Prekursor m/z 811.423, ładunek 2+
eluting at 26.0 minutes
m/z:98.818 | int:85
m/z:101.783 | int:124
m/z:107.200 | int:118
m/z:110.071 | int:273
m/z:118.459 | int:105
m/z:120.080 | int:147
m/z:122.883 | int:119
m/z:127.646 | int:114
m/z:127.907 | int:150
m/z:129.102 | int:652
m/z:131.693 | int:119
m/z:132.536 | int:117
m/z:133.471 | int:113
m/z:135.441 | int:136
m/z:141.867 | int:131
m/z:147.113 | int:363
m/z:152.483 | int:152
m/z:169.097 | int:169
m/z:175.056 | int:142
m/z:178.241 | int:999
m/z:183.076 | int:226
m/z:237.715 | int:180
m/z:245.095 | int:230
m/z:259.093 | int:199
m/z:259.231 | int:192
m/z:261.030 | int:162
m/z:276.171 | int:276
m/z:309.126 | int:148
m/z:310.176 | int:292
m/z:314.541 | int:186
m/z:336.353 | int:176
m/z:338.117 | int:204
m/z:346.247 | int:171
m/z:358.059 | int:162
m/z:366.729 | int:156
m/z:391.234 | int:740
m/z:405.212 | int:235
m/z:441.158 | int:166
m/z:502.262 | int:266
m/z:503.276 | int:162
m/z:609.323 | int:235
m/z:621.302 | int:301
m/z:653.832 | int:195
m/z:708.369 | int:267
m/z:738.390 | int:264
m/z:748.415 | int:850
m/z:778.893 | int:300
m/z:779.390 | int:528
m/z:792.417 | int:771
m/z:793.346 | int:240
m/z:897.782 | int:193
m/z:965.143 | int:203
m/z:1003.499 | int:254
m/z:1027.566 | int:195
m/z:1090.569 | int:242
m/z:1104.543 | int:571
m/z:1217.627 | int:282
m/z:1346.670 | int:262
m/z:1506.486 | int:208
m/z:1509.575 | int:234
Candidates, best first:
1. FKELTTGHTVIM(+31.99)GR (prob. 0.40)
Neutral mass: 1620.831 Da
Labelled peaks: 110.071 is immonium H, 120.080 is immonium F, 276.171 is b2, 405.212 is b3, 609.323 is y11++, 708.369 is y6, 1003.499 is y9, 1104.543 is y10, 1217.627 is y11, 1346.670 is y12

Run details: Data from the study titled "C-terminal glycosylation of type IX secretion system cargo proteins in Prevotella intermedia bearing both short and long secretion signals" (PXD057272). The sample was obtained from Prevotella intermedia ATCC 25611 = DSM 20706. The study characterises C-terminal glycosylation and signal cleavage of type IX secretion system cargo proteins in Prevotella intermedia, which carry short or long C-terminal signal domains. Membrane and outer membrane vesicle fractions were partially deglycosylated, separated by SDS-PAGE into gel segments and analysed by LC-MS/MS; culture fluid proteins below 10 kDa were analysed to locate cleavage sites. Sample details: strain: ATCC 25611; medium: brain-heart infusion and tryptic soy broth with hemin, vitamin K and cysteine; time: 24 h growth. Digestion was done with trypsin. Tandem mass spectra were obtained on Orbitrap Fusion Lumos.